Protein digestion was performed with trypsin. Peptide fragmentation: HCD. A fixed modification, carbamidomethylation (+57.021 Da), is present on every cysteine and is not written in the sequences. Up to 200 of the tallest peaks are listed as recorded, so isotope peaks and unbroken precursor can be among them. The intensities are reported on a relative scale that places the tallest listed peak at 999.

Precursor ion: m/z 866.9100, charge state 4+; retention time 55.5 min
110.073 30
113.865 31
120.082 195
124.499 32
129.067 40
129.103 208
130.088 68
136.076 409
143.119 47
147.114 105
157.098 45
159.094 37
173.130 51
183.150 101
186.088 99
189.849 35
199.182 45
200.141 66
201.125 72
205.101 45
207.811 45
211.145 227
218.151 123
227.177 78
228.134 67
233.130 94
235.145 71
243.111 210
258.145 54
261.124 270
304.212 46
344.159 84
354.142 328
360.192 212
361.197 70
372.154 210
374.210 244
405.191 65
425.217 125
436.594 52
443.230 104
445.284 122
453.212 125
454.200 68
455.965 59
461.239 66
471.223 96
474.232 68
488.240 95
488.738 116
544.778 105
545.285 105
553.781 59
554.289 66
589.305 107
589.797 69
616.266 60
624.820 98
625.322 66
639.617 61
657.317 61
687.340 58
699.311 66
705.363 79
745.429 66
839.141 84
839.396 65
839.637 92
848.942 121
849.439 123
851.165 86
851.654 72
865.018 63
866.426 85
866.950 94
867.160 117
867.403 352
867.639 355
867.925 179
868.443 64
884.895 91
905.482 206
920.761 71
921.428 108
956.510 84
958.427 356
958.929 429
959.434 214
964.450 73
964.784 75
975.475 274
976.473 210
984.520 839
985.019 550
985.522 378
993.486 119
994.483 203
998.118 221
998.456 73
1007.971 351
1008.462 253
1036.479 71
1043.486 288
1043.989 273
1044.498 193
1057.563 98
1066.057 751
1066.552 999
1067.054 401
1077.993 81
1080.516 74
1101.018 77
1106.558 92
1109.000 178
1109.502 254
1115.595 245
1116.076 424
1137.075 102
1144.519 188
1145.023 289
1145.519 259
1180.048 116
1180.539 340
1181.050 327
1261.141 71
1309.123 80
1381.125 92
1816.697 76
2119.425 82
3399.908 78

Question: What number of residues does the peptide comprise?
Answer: Number of residues: 31.

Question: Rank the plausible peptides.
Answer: LPYVTMGSGSLAAMAVFEDKFRPDM(+15.99)EEEEAK (confidence 98%)

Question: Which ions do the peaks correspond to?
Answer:
mz,ion
958.929,y_15^2+ M+1
136.076,Imm-Y
958.427,y_15^2+
1007.971,y_16^2+
1145.023,y_19^2+ M+1
1043.486,y_17^2+
975.475,b_10-H2O
1043.989,y_17^2+ M+1
1145.519,y_19^2+ M+2
1109.502,y_18^2+ M+1
374.210,b_3
211.145,b_2
998.118,y_27^3+
959.434,y_15^2+ M+2
360.192,int(PYV)
976.473,b_10-H2O M+1
129.103,y_1-H2O
120.082,Imm-F
1044.498,y_17^2+ M+2
1144.519,y_19^2+
1109.000,y_18^2+
218.151,y_2
993.486,b_10
1180.048,y_20^2+
147.114,y_1
183.150,a_2
1106.558,b_11
884.895,y_14^2+
705.363,b_6
964.784,y_26^3+ M+1
964.450,y_26^3+
998.456,y_27^3+ M+1
201.125,y_2-NH3
920.761,y_25^3+
361.197,int(PYV) M+1
130.088,y_1-NH3
200.141,y_2-H2O
461.239,int(PYVT)
616.266,y_10-H2O^2+
258.145,int(GSL)

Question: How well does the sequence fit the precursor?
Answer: theoretical_mz=866.9069; error=+3.6 ppm.